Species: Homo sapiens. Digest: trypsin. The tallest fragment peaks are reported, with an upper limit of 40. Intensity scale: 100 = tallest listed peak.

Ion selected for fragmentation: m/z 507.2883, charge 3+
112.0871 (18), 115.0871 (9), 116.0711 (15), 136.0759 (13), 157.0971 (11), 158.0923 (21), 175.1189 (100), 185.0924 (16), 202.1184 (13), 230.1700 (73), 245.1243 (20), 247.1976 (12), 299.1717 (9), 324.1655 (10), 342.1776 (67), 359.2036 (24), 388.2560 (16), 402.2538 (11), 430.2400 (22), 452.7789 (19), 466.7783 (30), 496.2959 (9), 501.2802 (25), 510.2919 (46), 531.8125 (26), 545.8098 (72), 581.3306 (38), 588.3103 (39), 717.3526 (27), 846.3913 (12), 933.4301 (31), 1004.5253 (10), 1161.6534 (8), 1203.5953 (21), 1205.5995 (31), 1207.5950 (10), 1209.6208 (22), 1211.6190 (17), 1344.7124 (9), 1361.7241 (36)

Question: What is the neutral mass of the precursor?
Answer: 1518.843 Da, which is the difference m/z − 1.00728 multiplied by 3.

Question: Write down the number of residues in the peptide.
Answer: A total of 10 residues.

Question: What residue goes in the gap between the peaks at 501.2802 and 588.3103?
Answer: The peaks are 87.0301 apart, matching serine (S) with residue mass 87.0320.

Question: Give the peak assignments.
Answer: 112.0871 = immonium R-17, 157.0971 = internal PS-28, 158.0923 = y1-17, 175.1189 = y1, 185.0924 = internal PS, 230.1700 = cleaved tag, 245.1243 = y2-17, 342.1776 = y3-17, 359.2036 = y3, 402.2538 = b3^2, 430.2400 = y4, 466.7783 = b4^2, 501.2802 = y5, 510.2919 = b5^2, 545.8098 = b6^2, 581.3306 = b7^2, 588.3103 = y6, 717.3526 = y7, 846.3913 = y8, 933.4301 = y9, 1161.6534 = b7

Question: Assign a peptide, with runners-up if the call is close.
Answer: (tmt)-K(tmt)SEESAAPSR
Probability: 0.99
Runners-up: none in contention

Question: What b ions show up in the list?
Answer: b3, b4, b5, b6 and b7.